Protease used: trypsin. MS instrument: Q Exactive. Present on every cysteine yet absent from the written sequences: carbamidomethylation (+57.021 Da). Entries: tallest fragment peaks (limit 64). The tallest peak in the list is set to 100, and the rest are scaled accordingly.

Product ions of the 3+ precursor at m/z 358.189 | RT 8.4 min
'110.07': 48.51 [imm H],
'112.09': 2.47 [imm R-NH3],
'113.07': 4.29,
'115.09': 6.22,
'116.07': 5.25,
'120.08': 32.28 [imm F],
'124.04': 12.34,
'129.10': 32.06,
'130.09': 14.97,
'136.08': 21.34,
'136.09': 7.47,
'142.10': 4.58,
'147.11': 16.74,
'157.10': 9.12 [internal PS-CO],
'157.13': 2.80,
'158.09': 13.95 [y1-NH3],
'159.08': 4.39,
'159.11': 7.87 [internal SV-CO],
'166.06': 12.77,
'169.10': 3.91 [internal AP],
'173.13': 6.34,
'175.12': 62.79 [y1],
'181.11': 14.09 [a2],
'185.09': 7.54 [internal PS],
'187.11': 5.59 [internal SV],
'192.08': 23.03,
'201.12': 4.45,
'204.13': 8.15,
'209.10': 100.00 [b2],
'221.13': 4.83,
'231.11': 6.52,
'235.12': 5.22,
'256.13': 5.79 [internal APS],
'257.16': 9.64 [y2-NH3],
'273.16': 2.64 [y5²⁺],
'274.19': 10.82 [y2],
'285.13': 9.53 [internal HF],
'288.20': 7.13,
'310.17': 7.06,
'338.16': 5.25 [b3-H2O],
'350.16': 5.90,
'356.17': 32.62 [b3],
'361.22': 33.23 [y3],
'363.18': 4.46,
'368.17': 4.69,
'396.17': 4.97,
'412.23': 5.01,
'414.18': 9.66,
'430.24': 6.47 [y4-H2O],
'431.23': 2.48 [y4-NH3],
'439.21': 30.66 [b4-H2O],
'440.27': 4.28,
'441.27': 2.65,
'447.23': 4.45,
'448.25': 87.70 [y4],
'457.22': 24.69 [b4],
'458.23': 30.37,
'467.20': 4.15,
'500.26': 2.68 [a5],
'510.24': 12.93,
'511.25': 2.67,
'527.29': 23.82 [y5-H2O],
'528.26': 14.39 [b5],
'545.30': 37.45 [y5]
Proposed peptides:
1) AHFTAPSSVR, probability 99%
PTMs: none | Monoisotopic mass: 1071.5461 Da | Explained intensity: 67% | Backbone bonds with an ion: 8 of 9 | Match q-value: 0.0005 | Precursor neutral mass: 1071.545 Da | Order not shown by the fragments: A1-H2